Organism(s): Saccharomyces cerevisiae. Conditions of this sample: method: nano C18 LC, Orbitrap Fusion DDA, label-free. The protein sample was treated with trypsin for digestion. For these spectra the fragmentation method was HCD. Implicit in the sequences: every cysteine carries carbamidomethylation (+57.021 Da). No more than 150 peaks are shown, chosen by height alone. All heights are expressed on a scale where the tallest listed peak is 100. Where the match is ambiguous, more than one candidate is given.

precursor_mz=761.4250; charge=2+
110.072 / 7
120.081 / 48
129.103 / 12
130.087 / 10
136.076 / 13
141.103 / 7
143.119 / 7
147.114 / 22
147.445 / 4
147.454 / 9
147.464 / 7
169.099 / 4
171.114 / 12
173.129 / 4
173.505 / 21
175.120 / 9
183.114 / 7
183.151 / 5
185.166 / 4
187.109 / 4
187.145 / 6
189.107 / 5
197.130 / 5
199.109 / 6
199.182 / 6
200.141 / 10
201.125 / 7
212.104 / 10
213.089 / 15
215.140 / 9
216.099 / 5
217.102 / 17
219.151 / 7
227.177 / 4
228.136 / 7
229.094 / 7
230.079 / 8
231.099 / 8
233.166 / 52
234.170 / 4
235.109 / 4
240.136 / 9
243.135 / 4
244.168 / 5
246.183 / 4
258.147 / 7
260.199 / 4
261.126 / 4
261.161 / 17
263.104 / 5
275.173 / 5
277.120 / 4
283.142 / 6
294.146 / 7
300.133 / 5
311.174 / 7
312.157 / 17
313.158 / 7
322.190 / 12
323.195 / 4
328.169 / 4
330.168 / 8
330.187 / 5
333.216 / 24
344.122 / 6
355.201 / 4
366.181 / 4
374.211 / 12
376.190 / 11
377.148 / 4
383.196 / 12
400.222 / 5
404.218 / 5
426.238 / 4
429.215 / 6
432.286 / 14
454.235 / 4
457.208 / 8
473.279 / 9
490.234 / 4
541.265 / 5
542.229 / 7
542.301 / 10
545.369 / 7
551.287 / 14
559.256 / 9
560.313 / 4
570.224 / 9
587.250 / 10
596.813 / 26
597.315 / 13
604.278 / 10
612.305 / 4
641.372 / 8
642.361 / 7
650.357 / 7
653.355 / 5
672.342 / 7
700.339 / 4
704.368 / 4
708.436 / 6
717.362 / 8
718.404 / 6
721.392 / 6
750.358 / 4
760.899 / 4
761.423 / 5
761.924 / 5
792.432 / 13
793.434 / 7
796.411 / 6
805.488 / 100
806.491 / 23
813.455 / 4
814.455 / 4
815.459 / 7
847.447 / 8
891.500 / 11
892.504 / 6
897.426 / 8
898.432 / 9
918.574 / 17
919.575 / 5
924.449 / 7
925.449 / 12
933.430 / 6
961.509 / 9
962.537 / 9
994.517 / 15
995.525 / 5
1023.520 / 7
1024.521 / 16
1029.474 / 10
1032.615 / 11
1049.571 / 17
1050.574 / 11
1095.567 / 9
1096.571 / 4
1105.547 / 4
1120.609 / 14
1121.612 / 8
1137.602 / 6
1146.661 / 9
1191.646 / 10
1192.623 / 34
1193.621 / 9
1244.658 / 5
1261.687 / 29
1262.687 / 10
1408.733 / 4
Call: LFDNNLPYLVSVK, high, 99%
Theoretical neutral mass: 1520.8239 Da
Precursor error: +7.6 ppm
Protein's organism: Saccharomyces cerevisiae
Neutral mass: 1520.835 Da
Order not shown by the fragments: L1-F2
Peaks accounted for:
F immonium 120.081
y1-H2O 129.103
y1-NH3 130.087
Y immonium 136.076
y1 147.114
a2 233.166
a2+i 234.170
y2 246.183
b2 261.161
y3 333.216
DNN internal 344.122
LPY internal 374.211
b3 376.190
FDN internal 377.148
y4 432.286
DNNL internal 457.208
PYLV internal 473.279
b4 490.234
y5 545.369
PYLVS internal 560.313
b5-NH3 587.250
b5 604.278
b6-NH3 700.339
y6 708.436
b6 717.362
parent²⁺ 761.423
parent²⁺+i 761.924
b7-H2O 796.411
y7 805.488
y7+i 806.491
y8 918.574
y8+i 919.575
y9 1032.615
y10 1146.661
y11-NH3 1244.658
y11 1261.687
y11+i 1262.687